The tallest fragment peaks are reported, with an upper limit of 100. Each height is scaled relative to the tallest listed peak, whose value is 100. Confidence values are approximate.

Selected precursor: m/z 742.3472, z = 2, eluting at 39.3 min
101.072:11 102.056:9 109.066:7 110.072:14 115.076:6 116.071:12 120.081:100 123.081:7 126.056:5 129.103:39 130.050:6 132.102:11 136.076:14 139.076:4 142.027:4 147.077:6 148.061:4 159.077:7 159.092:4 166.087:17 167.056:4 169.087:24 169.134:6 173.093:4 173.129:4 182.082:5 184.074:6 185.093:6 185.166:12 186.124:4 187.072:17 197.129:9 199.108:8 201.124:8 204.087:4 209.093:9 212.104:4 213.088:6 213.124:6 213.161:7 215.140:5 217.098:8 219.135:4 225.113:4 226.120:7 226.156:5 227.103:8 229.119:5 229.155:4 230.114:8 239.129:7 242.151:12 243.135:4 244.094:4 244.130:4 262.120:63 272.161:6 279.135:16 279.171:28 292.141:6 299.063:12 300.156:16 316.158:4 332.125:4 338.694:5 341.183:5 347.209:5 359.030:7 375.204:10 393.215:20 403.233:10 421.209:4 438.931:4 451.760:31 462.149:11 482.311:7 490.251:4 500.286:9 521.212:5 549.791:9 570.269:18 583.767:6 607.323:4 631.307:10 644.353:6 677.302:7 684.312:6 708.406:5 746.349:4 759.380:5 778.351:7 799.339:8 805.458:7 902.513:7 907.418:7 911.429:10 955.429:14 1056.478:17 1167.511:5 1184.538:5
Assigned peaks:
mz,ion
182.082,y1
279.135,y2
570.269,y5
684.312,y6
799.339,y7
955.429,y9
1056.478,y10
1184.538,y11
187.072,b2
300.156,b3
1167.511,y11-NH3
583.767,y11-H2O^2+
159.077,a2
272.161,a3
101.072,Q immonium
110.072,H immonium
136.076,Y immonium
Match: DAIQTGVDNPGHPY - confident, 99%
Mods: none | Monoisotopic mass: 1482.6739 Da | Bonds covered: 9 of 13 | From protein: Creatine kinase B-type (Ckb, Q04447) | Protein positions: 55-68 | Species: Mus musculus | Observed mass: 1482.680 Da | Stretches of unproven order: D1-A2, G6-V7, P10-H12

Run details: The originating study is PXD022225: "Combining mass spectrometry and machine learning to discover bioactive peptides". The sample material stems from Mus musculus. Protease digestion: not performed. MS2 fragmentation method: HCD.